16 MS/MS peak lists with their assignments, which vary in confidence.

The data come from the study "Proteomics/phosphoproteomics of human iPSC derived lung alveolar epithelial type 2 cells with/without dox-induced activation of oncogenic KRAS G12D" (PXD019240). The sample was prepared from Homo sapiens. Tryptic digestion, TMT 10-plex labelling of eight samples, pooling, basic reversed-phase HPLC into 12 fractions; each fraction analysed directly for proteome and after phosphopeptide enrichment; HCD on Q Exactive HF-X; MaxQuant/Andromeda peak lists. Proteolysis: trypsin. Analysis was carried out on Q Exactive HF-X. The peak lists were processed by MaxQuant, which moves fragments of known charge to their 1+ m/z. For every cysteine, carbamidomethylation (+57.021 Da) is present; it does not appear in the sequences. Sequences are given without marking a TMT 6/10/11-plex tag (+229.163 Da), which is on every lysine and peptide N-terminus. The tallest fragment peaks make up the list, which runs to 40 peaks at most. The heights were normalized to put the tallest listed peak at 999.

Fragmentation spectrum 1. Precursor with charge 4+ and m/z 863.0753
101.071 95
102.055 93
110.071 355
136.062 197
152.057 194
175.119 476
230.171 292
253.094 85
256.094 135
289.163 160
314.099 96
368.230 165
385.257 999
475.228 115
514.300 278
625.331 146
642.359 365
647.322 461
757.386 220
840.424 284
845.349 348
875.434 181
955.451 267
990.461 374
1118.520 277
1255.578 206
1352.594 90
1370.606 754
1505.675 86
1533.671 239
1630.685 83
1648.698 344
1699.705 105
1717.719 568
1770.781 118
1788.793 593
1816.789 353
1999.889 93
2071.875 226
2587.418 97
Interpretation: SQSDLDDQHDYDS[Phospho]VAS[Phospho]DEDT[Phospho]DQEPLR
Probability: 0.90
Modifications: phosphorylation on S13, phosphorylation on S16 and phosphorylation on T20; Theoretical neutral mass: 3448.2745 Da; Matched intensity: 77%; Protein: ARF GTPase-activating protein GIT1 (GIT1, Q9Y2X7)
Fragment matches:
385.257 → y3
1370.606 → b10
1717.719 → b13-H3PO4
175.119 → y1
647.322 → b4
990.461 → b7
642.359 → y5
110.071 → imm(H)
1816.789 → b14-H3PO4
1648.698 → b12
230.171 → cleaved tag
840.424 → y7-H3PO4
514.300 → y4
1118.520 → b8
955.451 → y8-H3PO4
1533.671 → b11
757.386 → y6
1255.578 → b9
875.434 → b6
368.230 → y3-NH3
625.331 → y5-NH3
101.071 → imm(Q)
102.055 → imm(E)
1352.594 → b10-H2O
1505.675 → a11
253.094 → int(HD)
1630.685 → b12-H2O

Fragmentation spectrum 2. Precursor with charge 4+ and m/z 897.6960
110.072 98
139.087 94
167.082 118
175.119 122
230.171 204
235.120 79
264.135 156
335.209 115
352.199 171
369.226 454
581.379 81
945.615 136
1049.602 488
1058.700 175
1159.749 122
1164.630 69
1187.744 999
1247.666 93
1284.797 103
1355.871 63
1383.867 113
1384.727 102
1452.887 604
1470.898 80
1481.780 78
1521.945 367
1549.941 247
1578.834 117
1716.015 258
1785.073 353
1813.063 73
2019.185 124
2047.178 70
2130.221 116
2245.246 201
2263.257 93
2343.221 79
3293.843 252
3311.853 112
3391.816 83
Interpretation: SLTGKLEPVS[Phospho]PPS[Phospho]PPHT[Phospho]DPELELVPPR
Probability: 0.90
Modifications: phosphorylation on S10, phosphorylation on S13 and phosphorylation on T17; Theoretical neutral mass: 3586.7532 Da; Matched intensity: 63%; Protein: Nuclear receptor corepressor 2 (NCOR2, Q9Y618)
Fragment matches:
1187.744 → b7
1452.887 → b10-H3PO4
1049.602 → y9
369.226 → y3
1549.941 → b11-H3PO4
230.171 → cleaved tag
1058.700 → b6
352.199 → y3-NH3
945.615 → b5
1159.749 → a7
175.119 → y1
1578.834 → y14-H3PO4
1383.867 → b9
1284.797 → b8
1384.727 → y12-H3PO4
110.072 → imm(H)
1247.666 → y11-H3PO4
581.379 → y5
235.120 → int(PH)
1481.780 → y13-H3PO4
1164.630 → y10
1355.871 → a9

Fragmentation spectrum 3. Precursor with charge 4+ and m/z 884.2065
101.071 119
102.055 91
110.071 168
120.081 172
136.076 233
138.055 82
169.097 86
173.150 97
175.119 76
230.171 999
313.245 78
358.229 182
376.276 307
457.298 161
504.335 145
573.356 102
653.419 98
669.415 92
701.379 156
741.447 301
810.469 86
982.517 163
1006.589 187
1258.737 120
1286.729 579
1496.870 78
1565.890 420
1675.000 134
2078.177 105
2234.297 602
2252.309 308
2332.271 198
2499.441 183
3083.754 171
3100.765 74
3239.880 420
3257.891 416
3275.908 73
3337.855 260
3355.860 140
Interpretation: QSQQPMKPIS[Phospho]PVKDPVS[Phospho]PAS[Phospho]QK
Probability: 0.85
Modifications: phosphorylation on S10, phosphorylation on S17 and phosphorylation on S20; Theoretical neutral mass: 3532.7979 Da; Matched intensity: 52%; Protein: TP53-binding protein 1 (TP53BP1, Q12888)
Fragment matches:
230.171 → cleaved tag
2234.297 → b14-H3PO4
1286.729 → b7
1565.890 → b10-H3PO4
376.276 → y1
741.447 → y5-H3PO4
2332.271 → b14
358.229 → b1
701.379 → b4
504.335 → y2
1258.737 → a7
101.071 → imm(Q)
573.356 → y3-H3PO4
669.415 → int(PVKD)
1496.870 → b9

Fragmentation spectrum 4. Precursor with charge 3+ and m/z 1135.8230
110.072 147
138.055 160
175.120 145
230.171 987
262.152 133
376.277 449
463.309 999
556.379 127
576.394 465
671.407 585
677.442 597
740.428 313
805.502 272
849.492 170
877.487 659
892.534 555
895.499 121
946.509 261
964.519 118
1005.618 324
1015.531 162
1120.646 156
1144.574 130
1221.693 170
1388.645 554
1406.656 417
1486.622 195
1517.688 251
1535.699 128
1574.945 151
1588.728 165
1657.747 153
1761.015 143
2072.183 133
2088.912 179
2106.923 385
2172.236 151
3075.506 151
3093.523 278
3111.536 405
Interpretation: GLRDSHS[Phospho]S[Phospho]EEDEAS[Phospho]SQTDLSQTISK
Probability: 0.25
Other possibilities: GLRDSHS[Phospho]S[Phospho]EEDEASS[Phospho]QTDLSQTISK - 0.25; GLRDSHSS[Phospho]EEDEAS[Phospho]S[Phospho]QTDLSQTISK - 0.15; GLRDSHS[Phospho]SEEDEAS[Phospho]S[Phospho]QTDLSQTISK - 0.15
The peaks do not settle the modification site.
Fragment matches for the leading candidate:
463.309 → y2
230.171 → cleaved tag
877.487 → b6-H2O
677.442 → y4
671.407 → b4
892.534 → y6
576.394 → y3
376.277 → y1
1005.618 → y7
740.428 → b5-H2O
805.502 → y5
1221.693 → y9
1120.646 → y8
110.072 → imm(H)
556.379 → b3
895.499 → b6
964.519 → b7-H3PO4

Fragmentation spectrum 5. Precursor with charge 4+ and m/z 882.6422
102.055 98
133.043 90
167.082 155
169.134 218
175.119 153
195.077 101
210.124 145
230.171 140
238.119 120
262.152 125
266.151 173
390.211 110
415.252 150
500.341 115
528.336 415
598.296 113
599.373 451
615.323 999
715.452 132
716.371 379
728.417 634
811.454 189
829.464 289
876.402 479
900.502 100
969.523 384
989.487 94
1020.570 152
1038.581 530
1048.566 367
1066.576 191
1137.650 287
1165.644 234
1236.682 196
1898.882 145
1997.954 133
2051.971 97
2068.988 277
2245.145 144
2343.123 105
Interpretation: QGLAETAS[Phospho]PVAVS[Phospho]LRS[Phospho]DGSENLCTPQQSR
Probability: 0.45
Other possibilities: QGLAETAS[Phospho]PVAVSLRS[Phospho]DGS[Phospho]ENLCTPQQSR - 0.30; QGLAETAS[Phospho]PVAVS[Phospho]LRSDGS[Phospho]ENLCTPQQSR - 0.25
The peaks do not settle the modification site.
Protein: Pericentriolar material 1 protein (PCM1, Q15154)
Fragment matches for the leading candidate:
615.323 → y5
728.417 → b5
876.402 → y7
599.373 → b4
528.336 → b3
969.523 → b8-H3PO4
716.371 → y6
829.464 → b6
1165.644 → b10-H3PO4
1236.682 → b11-H3PO4
1066.576 → b9-H3PO4
811.454 → b6-H2O
175.119 → y1
415.252 → b2
230.171 → cleaved tag
262.152 → y2
500.341 → a3
598.296 → y5-NH3
390.211 → y3
900.502 → b7
102.055 → imm(E)
989.487 → y8
133.043 → imm(C(cam))

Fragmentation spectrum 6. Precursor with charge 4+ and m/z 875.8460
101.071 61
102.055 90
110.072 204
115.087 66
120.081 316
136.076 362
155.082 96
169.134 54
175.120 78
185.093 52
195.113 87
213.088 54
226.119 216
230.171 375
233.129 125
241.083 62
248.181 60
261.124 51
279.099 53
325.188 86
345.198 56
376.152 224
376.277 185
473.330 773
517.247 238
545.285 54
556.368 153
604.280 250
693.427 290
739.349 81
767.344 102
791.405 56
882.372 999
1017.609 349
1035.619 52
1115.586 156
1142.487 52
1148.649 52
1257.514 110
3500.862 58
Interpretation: DGDSYDPYDFS[Phospho]DT[Phospho]EEEMPQVHT[Phospho]PK
Probability: 0.90
Modifications: phosphorylation on S11, phosphorylation on T13 and phosphorylation on T22; Theoretical neutral mass: 3499.3535 Da; Matched intensity: 90%; Protein: DNA replication licensing factor MCM3 (MCM3, P25205)
Fragment matches:
882.372 → b6
473.330 → y2
230.171 → cleaved tag
136.076 → imm(Y)
1017.609 → y7-H3PO4
120.081 → imm(F)
693.427 → y4-H3PO4
604.280 → b4
517.247 → b3
376.152 → int(YDP)
226.119 → int(PQ)
110.072 → imm(H)
376.277 → y1
1115.586 → y7
556.368 → y3-H3PO4
233.129 → int(PY-CO)
1257.514 → b9
767.344 → b5
102.055 → imm(E)
325.188 → int(PQV)
739.349 → a5
101.071 → imm(Q)
345.198 → b1
791.405 → y4
213.088 → int(DP)
279.099 → int(YD)
1142.487 → b8
185.093 → int(DP-CO)
1148.649 → y8-H3PO4
261.124 → int(PY)

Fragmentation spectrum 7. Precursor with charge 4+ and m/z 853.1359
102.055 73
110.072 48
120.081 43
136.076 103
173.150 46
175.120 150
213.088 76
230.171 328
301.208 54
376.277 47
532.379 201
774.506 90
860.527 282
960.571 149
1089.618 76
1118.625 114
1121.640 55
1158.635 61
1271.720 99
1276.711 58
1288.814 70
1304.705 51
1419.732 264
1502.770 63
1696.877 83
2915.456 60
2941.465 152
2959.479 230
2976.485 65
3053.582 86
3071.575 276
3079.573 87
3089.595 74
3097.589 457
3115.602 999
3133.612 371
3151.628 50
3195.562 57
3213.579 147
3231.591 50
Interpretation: TGKDSGNWDT[Phospho]S[Phospho]GSELS[Phospho]EGELEKR
Probability: 0.35
Other possibilities: TGKDSGNWDTS[Phospho]GS[Phospho]ELS[Phospho]EGELEKR - 0.30; TGKDSGNWDT[Phospho]SGS[Phospho]ELS[Phospho]EGELEKR - 0.30
The peaks do not settle the modification site.
Protein: Pre-mRNA-processing factor 40 homolog A (PRPF40A, O75400)
Fragment matches for the leading candidate:
230.171 → cleaved tag
860.527 → b4
1419.732 → b9
532.379 → y2
175.120 → y1
960.571 → y6
1118.625 → b7
1271.720 → y9-H3PO4
774.506 → y4
1089.618 → y7
102.055 → imm(E)
1502.770 → b10-H3PO4
1158.635 → y8-H3PO4
1276.711 → a8
1304.705 → b8

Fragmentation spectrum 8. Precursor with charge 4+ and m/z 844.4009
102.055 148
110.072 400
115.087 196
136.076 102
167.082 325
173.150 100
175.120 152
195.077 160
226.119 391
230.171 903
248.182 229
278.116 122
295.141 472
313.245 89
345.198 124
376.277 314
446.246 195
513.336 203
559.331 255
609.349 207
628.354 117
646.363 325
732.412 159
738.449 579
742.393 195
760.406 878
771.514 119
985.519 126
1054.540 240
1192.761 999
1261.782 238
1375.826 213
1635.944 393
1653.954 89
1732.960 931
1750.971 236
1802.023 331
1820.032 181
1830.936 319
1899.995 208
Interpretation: DTLSNPQS[Phospho]PQPS[Phospho]PYNS[Phospho]PKPQHK
Probability: 0.98
Modifications: phosphorylation on S8, phosphorylation on S12 and phosphorylation on S16; Theoretical neutral mass: 3373.5755 Da; Matched intensity: 64%; Protein: E3 ubiquitin-protein ligase NEDD4-like (NEDD4L, Q96PU5)
Fragment matches:
1192.761 → y6
230.171 → cleaved tag
760.406 → b5
738.449 → y4
110.072 → imm(H)
1635.944 → y10-H3PO4
226.119 → int(PQ)
646.363 → b4
376.277 → y1
559.331 → b3
1054.540 → b8-H3PO4
1261.782 → y7-H3PO4
1375.826 → y8-H3PO4
1899.995 → y12-H3PO4
513.336 → y2
742.393 → b5-H2O
446.246 → b2
732.412 → a5
985.519 → b7
345.198 → b1
278.116 → int(YN)
628.354 → b4-H2O
136.076 → imm(Y)

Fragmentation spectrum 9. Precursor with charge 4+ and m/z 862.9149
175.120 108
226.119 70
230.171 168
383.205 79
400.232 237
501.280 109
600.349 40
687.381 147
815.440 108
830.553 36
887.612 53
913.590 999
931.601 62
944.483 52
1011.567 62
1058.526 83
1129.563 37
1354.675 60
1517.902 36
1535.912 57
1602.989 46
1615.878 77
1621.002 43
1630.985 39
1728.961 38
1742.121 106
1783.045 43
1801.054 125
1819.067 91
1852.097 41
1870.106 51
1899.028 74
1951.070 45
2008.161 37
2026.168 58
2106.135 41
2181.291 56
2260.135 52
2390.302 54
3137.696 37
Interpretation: VKSGT[Phospho]PPRQGS[Phospho]ITS[Phospho]PQANEQSVTPQR
Probability: 0.60
Other possibilities: VKSGT[Phospho]PPRQGSIT[Phospho]S[Phospho]PQANEQSVTPQR - 0.20; VKSGT[Phospho]PPRQGS[Phospho]IT[Phospho]SPQANEQSVTPQR - 0.10; VKSGTPPRQGS[Phospho]IT[Phospho]S[Phospho]PQANEQSVTPQR - 0.05
The peaks do not settle the modification site.
Protein: Serine/arginine repetitive matrix protein 2 (SRRM2, Q9UQ35)
Fragment matches for the leading candidate:
913.590 → b5-H3PO4
400.232 → y3
230.171 → cleaved tag
687.381 → y6
501.280 → y4
815.440 → y7
175.120 → y1
1058.526 → y9
383.205 → y3-NH3
1615.878 → b11-H3PO4
226.119 → int(PQ)
1011.567 → b5
1354.675 → y12
944.483 → y8
600.349 → y5
1728.961 → b12-H3PO4
1129.563 → y10
830.553 → b4

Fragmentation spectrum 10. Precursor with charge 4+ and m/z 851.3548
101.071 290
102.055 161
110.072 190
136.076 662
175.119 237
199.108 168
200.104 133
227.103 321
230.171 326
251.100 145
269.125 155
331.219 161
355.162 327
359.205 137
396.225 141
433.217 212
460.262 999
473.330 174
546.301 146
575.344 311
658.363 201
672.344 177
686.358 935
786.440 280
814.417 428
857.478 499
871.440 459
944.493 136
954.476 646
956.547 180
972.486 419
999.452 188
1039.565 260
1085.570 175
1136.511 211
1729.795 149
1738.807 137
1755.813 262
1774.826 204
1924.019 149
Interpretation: TEPEQGTLYS[Phospho]PEQTSLHES[Phospho]EGS[Phospho]LGNSR
Probability: 0.25
Other possibilities: TEPEQGTLYS[Phospho]PEQTS[Phospho]LHESEGS[Phospho]LGNSR - 0.20; TEPEQGTLYSPEQTS[Phospho]LHES[Phospho]EGS[Phospho]LGNSR - 0.10; TEPEQGTLYS[Phospho]PEQT[Phospho]SLHESEGS[Phospho]LGNSR - 0.10
The peaks do not settle the modification site.
Fragment matches for the leading candidate:
460.262 → b2
686.358 → b4
136.076 → imm(Y)
954.476 → b7-H2O
871.440 → b6
814.417 → b5
972.486 → b7
355.162 → int(PEQ)
230.171 → cleaved tag
227.103 → int(EP)
101.071 → imm(Q)
175.119 → y1
433.217 → y4
658.363 → a4
110.072 → imm(H)
672.344 → y7-H3PO4
1085.570 → b8
199.108 → int(EP-CO)
102.055 → imm(E)
331.219 → b1
546.301 → y5
944.493 → a7

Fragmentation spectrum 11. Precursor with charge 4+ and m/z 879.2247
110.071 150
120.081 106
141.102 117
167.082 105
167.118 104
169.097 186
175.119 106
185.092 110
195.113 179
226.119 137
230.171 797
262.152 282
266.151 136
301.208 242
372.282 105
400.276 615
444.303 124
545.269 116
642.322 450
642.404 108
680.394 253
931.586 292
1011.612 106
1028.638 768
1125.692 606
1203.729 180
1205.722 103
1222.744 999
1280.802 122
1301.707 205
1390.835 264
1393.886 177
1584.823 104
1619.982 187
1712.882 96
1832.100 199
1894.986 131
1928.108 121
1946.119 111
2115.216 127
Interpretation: AVPGGS[Phospho]PKS[Phospho]PAN[Deamidated]GAVTLPAPPPPPVLRPPR
Probability: 0.90
Modifications: phosphorylation on S6, phosphorylation on S9 and deamidation on N12; Theoretical neutral mass: 3512.8716 Da; Matched intensity: 71%; Protein: Rho guanine nucleotide exchange factor 26 (ARHGEF26, Q96DR7)
Fragment matches:
1222.744 → y11
230.171 → cleaved tag
1028.638 → y9
400.276 → b2
1125.692 → y10
931.586 → y8
1390.835 → y13
680.394 → b6-H3PO4
301.208 → b1
1301.707 → b9-H3PO4
1832.100 → y18
169.097 → int(PA)
195.113 → int(PP)
266.151 → int(PAP)
2115.216 → y21
141.102 → int(PA-CO)
1011.612 → y9-NH3
175.119 → y1
372.282 → a2
1584.823 → b12-H3PO4
167.118 → int(PP-CO)
1205.722 → y11-NH3
1712.882 → b14-H3PO4

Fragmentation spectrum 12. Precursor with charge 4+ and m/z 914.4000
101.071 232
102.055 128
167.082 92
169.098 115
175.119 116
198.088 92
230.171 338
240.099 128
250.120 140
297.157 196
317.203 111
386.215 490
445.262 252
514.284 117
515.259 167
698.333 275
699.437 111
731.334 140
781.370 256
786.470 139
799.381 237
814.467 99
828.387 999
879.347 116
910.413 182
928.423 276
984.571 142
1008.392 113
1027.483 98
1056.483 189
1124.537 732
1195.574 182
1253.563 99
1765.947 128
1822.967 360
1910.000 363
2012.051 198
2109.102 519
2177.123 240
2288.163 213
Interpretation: SQS[Phospho]S[Phospho]DTEQQS[Phospho]PTSGGGKVAPAQPSEEGPGR
Probability: 0.35
Other possibilities: SQS[Phospho]SDT[Phospho]EQQS[Phospho]PTSGGGKVAPAQPSEEGPGR - 0.20; SQSS[Phospho]DT[Phospho]EQQS[Phospho]PTSGGGKVAPAQPSEEGPGR - 0.05; SQS[Phospho]S[Phospho]DTEQQSPTS[Phospho]GGGKVAPAQPSEEGPGR - 0.05
The peaks do not settle the modification site.
Fragment matches for the leading candidate:
828.387 → y8
1124.537 → y11
386.215 → y4
1910.000 → y18
1822.967 → y17
230.171 → cleaved tag
445.262 → b2
2177.123 → y21-H3PO4
101.071 → imm(Q)
297.157 → int(PAQ)
1195.574 → y12
515.259 → y5
731.334 → y7
1765.947 → y16
102.055 → imm(E)
514.284 → b3-H3PO4
175.119 → y1
169.098 → int(AP)
317.203 → b1
1027.483 → y10

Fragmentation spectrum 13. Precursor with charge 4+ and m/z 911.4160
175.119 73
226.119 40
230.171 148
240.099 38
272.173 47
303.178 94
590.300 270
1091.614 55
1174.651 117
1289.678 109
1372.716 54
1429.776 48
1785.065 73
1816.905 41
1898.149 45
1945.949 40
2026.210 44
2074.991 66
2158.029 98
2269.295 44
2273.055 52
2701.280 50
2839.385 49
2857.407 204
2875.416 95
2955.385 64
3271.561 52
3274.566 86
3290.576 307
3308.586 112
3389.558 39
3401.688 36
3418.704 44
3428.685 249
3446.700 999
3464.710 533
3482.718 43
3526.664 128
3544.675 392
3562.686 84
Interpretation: SASN[Deamidated]GS[Phospho]KTDT[Phospho]EEEEEQQQQQKEQR
Probability: 0.90
Modifications: deamidation on N4, phosphorylation on S6 and phosphorylation on T10; Theoretical neutral mass: 3641.6340 Da; Matched intensity: 24%; Protein: Transcription factor 20 (TCF20, Q9UGU0)
Fragment matches:
590.300 → b4
230.171 → cleaved tag
1174.651 → b8-H3PO4
1289.678 → b9-H3PO4
2158.029 → y15-H3PO4
303.178 → y2
175.119 → y1
2074.991 → y14
2955.385 → y20-H3PO4
2273.055 → y16-H3PO4
1429.776 → y9
1816.905 → y12
1945.949 → y13

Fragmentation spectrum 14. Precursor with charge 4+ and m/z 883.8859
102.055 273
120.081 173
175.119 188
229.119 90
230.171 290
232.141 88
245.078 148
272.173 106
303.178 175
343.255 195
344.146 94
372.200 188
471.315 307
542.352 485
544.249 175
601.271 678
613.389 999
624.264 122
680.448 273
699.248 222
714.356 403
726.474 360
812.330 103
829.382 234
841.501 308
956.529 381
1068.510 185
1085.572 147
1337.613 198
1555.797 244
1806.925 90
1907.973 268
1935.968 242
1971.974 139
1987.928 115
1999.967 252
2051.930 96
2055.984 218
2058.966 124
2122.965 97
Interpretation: LQAALDDEEAGGRPAM[Oxidation]EPGN[Deamidated]GS[Phospho]LDLGGDS[Phospho]AGR
Probability: 0.50
Other possibilities: LQAALDDEEAGGRPAM[Oxidation]EPGNGS[Phospho]LDLGGDS[Phospho]AGR as its M+1 isotope - 0.35
Deamidation and a 13C precursor both add about 1 Da.
Protein: Heterogeneous nuclear ribonucleoprotein U (HNRNPU, Q00839)
Fragment matches for the leading candidate:
613.389 → b4
601.271 → y7-H3PO4
542.352 → b3
714.356 → y8-H3PO4
956.529 → b7
726.474 → b5
841.501 → b6
471.315 → b2
230.171 → cleaved tag
102.055 → imm(E)
1999.967 → b17
1555.797 → b13
1935.968 → b17-CH4SO
829.382 → y9-H3PO4
699.248 → y7
343.255 → b1
372.200 → y4-H3PO4
175.119 → y1
1068.510 → b19-H2O^2+
303.178 → y3
544.249 → y6-H3PO4
245.078 → int(DE)
1085.572 → b8
1971.974 → a17
812.330 → y8
344.146 → int(LDD)
229.119 → int(LD)
1806.925 → b16-CH4SO
232.141 → y2

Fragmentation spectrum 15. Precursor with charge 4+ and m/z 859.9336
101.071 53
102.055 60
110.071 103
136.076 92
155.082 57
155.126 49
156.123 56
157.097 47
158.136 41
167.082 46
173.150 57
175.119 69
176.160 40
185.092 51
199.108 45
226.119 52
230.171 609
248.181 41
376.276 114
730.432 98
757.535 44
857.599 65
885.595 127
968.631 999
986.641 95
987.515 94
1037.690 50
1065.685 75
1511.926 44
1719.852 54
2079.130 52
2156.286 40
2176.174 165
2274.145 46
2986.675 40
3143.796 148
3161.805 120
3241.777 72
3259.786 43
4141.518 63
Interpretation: VKAQTPPGPS[Phospho]LS[Phospho]GSKS[Phospho]PCPQEK
Probability: 0.25
Other possibilities: VKAQTPPGPS[Phospho]LSGS[Phospho]KS[Phospho]PCPQEK - 0.25; VKAQTPPGPSLS[Phospho]GS[Phospho]KS[Phospho]PCPQEK - 0.20; VKAQTPPGPS[Phospho]LS[Phospho]GS[Phospho]KSPCPQEK - 0.05
The peaks do not settle the modification site.
Fragment matches for the leading candidate:
968.631 → b5-H2O
230.171 → cleaved tag
885.595 → b4
376.276 → y1
730.432 → y4
986.641 → b5
987.515 → y6
1065.685 → b6-H2O
857.599 → a4
102.055 → imm(E)
101.071 → imm(Q)
757.535 → b3

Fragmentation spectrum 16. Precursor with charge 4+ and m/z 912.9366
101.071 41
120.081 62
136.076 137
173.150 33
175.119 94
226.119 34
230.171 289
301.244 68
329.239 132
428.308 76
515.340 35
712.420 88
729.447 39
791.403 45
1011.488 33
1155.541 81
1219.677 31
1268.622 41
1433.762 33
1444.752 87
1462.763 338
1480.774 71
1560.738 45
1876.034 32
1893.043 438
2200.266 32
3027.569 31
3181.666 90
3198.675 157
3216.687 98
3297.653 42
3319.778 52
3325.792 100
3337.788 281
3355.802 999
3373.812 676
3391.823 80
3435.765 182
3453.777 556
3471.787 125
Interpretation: VVSQS[Phospho]QPGS[Phospho]RSSS[Phospho]PGKLLGSGYGGLTGGSSR
Probability: 0.35
Other possibilities: VVSQS[Phospho]QPGSRS[Phospho]SS[Phospho]PGKLLGSGYGGLTGGSSR - 0.35
The peaks do not settle the modification site.
Fragment matches for the leading candidate:
1893.043 → y18
230.171 → cleaved tag
136.076 → imm(Y)
329.239 → b1
175.119 → y1
712.420 → b5-H3PO4
1155.541 → y13
428.308 → b2
301.244 → a1
791.403 → y9
101.071 → imm(Q)
1268.622 → y14
515.340 → b3
1011.488 → y11